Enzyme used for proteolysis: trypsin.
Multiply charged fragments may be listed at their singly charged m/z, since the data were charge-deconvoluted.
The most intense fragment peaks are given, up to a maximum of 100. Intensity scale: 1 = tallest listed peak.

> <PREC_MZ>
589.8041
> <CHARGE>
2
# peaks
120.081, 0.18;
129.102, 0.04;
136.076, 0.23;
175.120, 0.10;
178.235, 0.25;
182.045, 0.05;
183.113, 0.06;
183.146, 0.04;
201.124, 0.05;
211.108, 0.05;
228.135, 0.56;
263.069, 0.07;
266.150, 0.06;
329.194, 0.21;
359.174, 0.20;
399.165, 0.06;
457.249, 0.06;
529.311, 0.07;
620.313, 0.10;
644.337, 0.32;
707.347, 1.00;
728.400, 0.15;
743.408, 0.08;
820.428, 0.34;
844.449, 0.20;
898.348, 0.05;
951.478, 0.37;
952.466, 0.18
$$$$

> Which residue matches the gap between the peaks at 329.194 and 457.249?
Gap of 128.055 observed, consistent with residue mass 128.059 for glutamine (Q).

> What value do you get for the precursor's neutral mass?
Result 1177.594 Da; calc: (m/z − 1.00728) × 2.

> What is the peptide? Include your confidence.
LNMLSYQPGR [secure, 99%]

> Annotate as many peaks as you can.
| m/z | ion |
|---|---|
| 136.076 | imm. Y |
| 175.120 | y1+ |
| 183.113 | internal-LS-H2O |
| 201.124 | internal-LS |
| 211.108 | b2-NH3+ |
| 228.135 | b2+ |
| 329.194 | y3+ |
| 359.174 | b3+ |
| 457.249 | y4+ |
| 620.313 | y5+ |
| 707.347 | y6+ |
| 820.428 | y7+ |
| 951.478 | y8+ |

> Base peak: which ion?
m/z 707.347 = y6+; the last 6 residues (SYQPGR), charge 1+.

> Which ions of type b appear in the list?
b2 and b3.

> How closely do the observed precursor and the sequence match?
Using the theoretical m/z of 589.8030, one obtains an error of +1.9 ppm.